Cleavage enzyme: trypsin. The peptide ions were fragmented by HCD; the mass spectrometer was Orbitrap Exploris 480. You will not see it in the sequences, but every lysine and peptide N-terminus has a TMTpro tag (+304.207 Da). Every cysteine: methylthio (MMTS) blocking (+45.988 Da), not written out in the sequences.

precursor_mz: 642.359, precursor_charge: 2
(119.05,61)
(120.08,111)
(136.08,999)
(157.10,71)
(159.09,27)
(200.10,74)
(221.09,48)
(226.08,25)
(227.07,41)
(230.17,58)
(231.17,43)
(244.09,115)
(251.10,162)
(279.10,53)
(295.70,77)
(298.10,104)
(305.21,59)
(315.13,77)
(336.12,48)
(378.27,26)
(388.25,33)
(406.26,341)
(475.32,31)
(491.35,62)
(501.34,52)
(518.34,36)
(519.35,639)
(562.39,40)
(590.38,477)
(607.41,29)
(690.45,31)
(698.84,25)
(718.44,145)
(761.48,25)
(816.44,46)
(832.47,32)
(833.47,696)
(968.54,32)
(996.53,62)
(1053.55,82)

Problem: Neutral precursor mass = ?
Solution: 1282.703 Da, calculated as (m/z − 1.00728) × 2.

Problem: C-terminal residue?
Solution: L/I, leucine or isoleucine.

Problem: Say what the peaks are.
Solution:
m/z 231.17: y(2)
m/z 406.26: b(1)
m/z 519.35: b(2)
m/z 590.38: b(3)
m/z 718.44: b(4)
m/z 833.47: b(5)
m/z 996.53: b(6)
m/z 1053.55: b(7)
m/z 501.34: b(2)-H2O
m/z 816.44: b(5)-NH3
m/z 378.27: a(1)
m/z 491.35: a(2)
m/z 562.39: a(3)
m/z 690.45: a(4)
m/z 968.54: a(6)
m/z 157.10: int GV
m/z 200.10: int AQ
m/z 221.09: int YG
m/z 244.09: int QD
m/z 251.10: int DY-CO
m/z 279.10: int DY
m/z 315.13: int AQD
m/z 336.12: int DYG
m/z 136.08: Y immonium
m/z 305.21: whole tag

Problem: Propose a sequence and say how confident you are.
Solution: TIAQDYGVL, very strong

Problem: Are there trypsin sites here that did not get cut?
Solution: Missed sites: 0.

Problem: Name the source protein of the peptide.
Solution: Peroxiredoxin-1 (PRDX1, Q06830), residues 111 to 119.